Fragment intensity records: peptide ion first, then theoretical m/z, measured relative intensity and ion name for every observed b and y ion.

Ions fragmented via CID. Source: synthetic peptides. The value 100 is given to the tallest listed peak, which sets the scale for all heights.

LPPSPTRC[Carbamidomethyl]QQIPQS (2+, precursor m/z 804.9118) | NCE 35
1495.732|1 = y13,
1398.679|7 = y12,
1375.715|1 = b12,
1301.627|1 = y11,
1278.662|100 = b11,
1214.595|3 = y10,
1165.578|6 = b10,
1117.542|1 = y9,
1037.520|2 = b9,
1016.494|1 = y8,
909.461|1 = b8,
860.393|1 = y7,
752.390|19 = b13(2+),
749.430|2 = b7,
748.370|20 = y13(2+),
700.362|13 = y6,
699.843|13 = y12(2+),
688.361|4 = b12(2+),
651.317|1 = y11(2+),
639.835|15 = b11(2+),
607.801|1 = y10(2+),
593.329|1 = b6,
583.293|4 = b10(2+),
572.304|1 = y5,
559.275|1 = y9(2+),
519.263|1 = b9(2+),
492.282|1 = b5,
455.234|1 = b8(2+),
444.245|3 = y4,
395.229|1 = b4,
375.219|1 = b7(2+),
331.161|38 = y3,
308.197|1 = b3,
234.108|1 = y2

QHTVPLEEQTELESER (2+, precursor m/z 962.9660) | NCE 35
1750.813|1 = b15,
1659.807|7 = y14,
1621.770|1 = b14,
1558.760|5 = y13,
1534.738|1 = b13,
1459.691|100 = y12,
1405.696|1 = b12,
1362.638|1 = y11,
1292.612|1 = b11,
1249.554|5 = y10,
1163.569|1 = b10,
1120.512|8 = y9,
1062.521|1 = b9,
991.469|4 = y8,
934.463|1 = b8,
898.937|2 = y15(2+),
863.411|3 = y7,
830.407|1 = y14(2+),
811.389|1 = b14(2+),
805.420|1 = b7,
779.883|1 = y13(2+),
762.363|2 = y6,
730.349|5 = y12(2+),
703.352|1 = b12(2+),
676.378|1 = b6,
633.320|4 = y5,
625.281|1 = y10(2+),
582.288|1 = b10(2+),
563.294|1 = b5,
531.764|1 = b9(2+),
520.236|3 = y4,
496.238|1 = y8(2+),
466.241|2 = b4,
391.194|4 = y3,
367.172|1 = b3,
304.162|1 = y2

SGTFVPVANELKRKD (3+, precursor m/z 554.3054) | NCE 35
1169.664|1 = y10,
973.543|1 = y8,
902.505|1 = y7,
873.446|1 = b9,
788.462|1 = y6,
787.438|1 = y14(2+),
764.436|1 = b14(2+),
759.404|12 = b8,
758.928|12 = y13(2+),
708.404|50 = y12(2+),
700.388|1 = b13(2+),
688.366|1 = b7,
659.420|1 = y5,
634.870|32 = y11(2+),
622.338|1 = b12(2+),
589.298|1 = b6,
585.336|100 = y10(2+),
546.336|1 = y4,
492.245|8 = b5,
487.275|1 = y8(2+),
451.756|1 = y7(2+),
418.241|1 = y3,
394.735|1 = y6(2+),
393.177|2 = b4,
330.214|8 = y5(2+),
273.672|1 = y4(2+),
262.140|1 = y2,
246.108|3 = b3

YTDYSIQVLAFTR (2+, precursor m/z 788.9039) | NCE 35
1413.737|2 = y12,
1402.689|7 = b12,
1312.690|16 = y11,
1301.641|9 = b11,
1197.663|9 = y10,
1154.573|19 = b10,
1083.536|30 = b9,
1034.599|33 = y9,
970.452|21 = b8,
947.567|25 = y8,
871.383|11 = b7,
834.483|48 = y7,
743.325|23 = b6,
707.372|100 = y12(2+),
706.425|26 = y6,
630.241|8 = b5,
607.356|37 = y5,
599.335|10 = y10(2+),
543.209|10 = b4,
517.803|2 = y9(2+),
494.272|63 = y4,
474.287|2 = y8(2+),
423.235|30 = y3,
417.745|1 = y7(2+),
380.145|9 = b3,
276.167|7 = y2,
265.118|3 = b2

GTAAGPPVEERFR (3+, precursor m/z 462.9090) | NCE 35
909.431|1 = b10,
780.389|1 = b9,
736.374|1 = y5,
665.349|1 = y12(2+),
651.346|1 = b8,
614.825|83 = y11(2+),
607.331|1 = y4,
579.307|31 = y10(2+),
543.788|100 = y9(2+),
533.270|1 = b11(2+),
515.277|47 = y8(2+),
478.288|1 = y3,
466.751|1 = y7(2+),
368.690|1 = y5(2+),
358.172|10 = b5,
322.187|1 = y2,
304.169|1 = y4(2+),
301.151|14 = b4,
239.648|1 = y3(2+),
230.114|3 = b3,
175.119|1 = y1,
159.076|4 = b2

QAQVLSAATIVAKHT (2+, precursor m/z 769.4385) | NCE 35
1418.811|1 = b14,
1409.811|1 = y14,
1338.774|6 = y13,
1281.753|5 = b13,
1210.715|19 = y12,
1153.658|5 = b12,
1111.647|58 = y11,
1082.620|11 = b11,
998.563|100 = y10,
983.552|4 = b10,
911.531|38 = y9,
870.468|6 = b9,
840.494|36 = y8,
709.909|49 = b14(2+),
705.409|10 = y14(2+),
698.383|9 = b7,
669.891|38 = y13(2+),
668.409|19 = y6,
641.380|14 = b13(2+),
627.346|8 = b6,
556.327|12 = y11(2+),
555.325|29 = y5,
540.314|12 = b5,
456.269|25 = y9(2+),
456.257|25 = y4,
427.230|10 = b4,
385.232|14 = y7(2+),
385.219|14 = y3,
328.162|14 = b3,
257.124|18 = y2